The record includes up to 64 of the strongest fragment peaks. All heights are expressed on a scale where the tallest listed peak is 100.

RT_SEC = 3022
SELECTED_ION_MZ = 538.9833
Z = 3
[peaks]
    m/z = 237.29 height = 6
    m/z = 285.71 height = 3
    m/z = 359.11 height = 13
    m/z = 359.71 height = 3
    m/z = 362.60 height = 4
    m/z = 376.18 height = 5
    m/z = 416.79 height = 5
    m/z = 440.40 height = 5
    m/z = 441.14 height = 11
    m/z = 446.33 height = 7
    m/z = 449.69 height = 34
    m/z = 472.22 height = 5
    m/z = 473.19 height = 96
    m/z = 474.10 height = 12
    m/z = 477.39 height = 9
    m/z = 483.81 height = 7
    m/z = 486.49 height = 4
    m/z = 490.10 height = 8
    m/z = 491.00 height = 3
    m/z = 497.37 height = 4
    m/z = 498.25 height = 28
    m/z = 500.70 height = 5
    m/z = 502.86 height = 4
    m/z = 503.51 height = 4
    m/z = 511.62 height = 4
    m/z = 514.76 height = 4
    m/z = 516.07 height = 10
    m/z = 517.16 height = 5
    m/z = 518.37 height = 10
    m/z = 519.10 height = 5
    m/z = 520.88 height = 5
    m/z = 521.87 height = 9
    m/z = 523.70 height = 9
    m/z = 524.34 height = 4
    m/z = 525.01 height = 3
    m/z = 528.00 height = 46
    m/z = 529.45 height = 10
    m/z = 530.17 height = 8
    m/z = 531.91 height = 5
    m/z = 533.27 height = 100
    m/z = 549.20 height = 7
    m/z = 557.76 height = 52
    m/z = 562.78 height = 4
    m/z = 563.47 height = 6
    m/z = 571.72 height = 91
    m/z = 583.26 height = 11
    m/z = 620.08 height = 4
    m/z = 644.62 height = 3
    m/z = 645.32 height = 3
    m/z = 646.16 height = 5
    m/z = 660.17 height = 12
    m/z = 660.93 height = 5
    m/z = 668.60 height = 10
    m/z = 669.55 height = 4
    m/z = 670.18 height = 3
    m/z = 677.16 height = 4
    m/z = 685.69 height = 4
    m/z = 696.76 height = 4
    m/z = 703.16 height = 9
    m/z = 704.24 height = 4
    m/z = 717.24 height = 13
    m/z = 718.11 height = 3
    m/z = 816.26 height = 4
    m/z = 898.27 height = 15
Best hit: [TMT6plex]-LQAQNNPFPK[TMT6plex]
Est. probability: 0.95
Modifications: a TMT 6/10/11-plex tag on the N-terminus and a TMT 6/10/11-plex tag on K10; Formula: C68[13C]8H121N17[15N]2O19; Error: -0.9 ppm; Intensity explained: 52%; Bond coverage: 5 of 9; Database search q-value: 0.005; From protein: Mitochondrial glutathione transporter SLC25A40 (Slc25a40, Q8BGP6); Residues: 44-53; Precursor neutral mass: 1613.928 Da
Matched peaks: precursor-H2O+++ (533.27) | y_2 (473.19) | b_8++ (571.72) | b_6++ (449.69) | b_7++ (498.25) | b_6 (898.27) | y_1-NH3 or y_4++ (359.11) | y_4 (717.24) | y_2 isotope (474.10) | y_1 (376.18) | b_4 (670.18) | y_4 isotope (718.11)

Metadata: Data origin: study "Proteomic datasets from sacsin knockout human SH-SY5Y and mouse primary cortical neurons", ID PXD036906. The sample originates from Mus musculus. The proteins had been digested by trypsin. MS/MS fragmentation: CID. Fragment masses are of low resolution, good to about 0.5 m/z.